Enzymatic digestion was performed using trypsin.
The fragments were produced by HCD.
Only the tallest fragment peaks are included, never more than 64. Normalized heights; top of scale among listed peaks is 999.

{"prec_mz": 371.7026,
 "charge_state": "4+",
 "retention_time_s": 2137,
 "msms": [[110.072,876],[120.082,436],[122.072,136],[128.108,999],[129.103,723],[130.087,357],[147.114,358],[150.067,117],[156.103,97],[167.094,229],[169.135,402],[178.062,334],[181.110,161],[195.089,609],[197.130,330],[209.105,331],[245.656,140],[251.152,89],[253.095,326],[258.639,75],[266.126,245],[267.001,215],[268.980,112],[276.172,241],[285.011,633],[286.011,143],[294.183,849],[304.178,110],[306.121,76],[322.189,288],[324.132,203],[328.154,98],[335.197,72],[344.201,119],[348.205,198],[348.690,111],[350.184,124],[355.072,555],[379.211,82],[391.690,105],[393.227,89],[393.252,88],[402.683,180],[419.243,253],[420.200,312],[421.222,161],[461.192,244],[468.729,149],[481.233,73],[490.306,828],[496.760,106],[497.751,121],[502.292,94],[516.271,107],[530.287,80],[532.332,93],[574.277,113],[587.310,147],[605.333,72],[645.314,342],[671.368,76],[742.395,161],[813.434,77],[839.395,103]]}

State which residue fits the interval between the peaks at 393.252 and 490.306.
Gap: 97.054 | Match: proline (P) | Residue mass: 97.053

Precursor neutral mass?
Take the m/z, subtract 1.00728, multiply what remains by 4, and you get 1482.781 Da.

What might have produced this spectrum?
1. (ac)-IGHALHAHDPVFK	99%

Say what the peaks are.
{"y1": 147.114, "y2": 294.183, "y3": 393.252, "y3(2+)": 197.130, "y4": 490.306, "y4(2+)": 245.656, "y5": 605.333, "y7": 813.434, "b1": 156.103, "b3": 350.184, "b4": 421.222, "b6": 671.368, "b9(2+)": 497.751, "y1-H2O": 129.103, "y1-NH3": 130.087, "y2-H2O": 276.172, "a1": 128.108, "a3": 322.189, "a4": 393.227, "parent(2+)": 742.395, "internal GH-CO": 167.094, "internal HA-CO": 181.110, "internal GH": 195.089, "internal HA": 209.105, "internal LH": 251.152, "internal HD": 253.095, "internal GHA": 266.126, "internal AHD": 324.132, "internal PVF": 344.201, "internal GHAL": 379.211, "internal HAHD": 461.192, "Imm-H": 110.072, "Imm-F": 120.082}

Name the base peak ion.
mz=128.108; ion=a1; description=the first residue (I), charge 1+, minus CO

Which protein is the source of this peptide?
Phytanoyl-CoA dioxygenase domain-containing protein 1 (PHYHD1, Q5SRE7), residues 103 to 115.

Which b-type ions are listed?
b1, b3, b4, b6 and b9.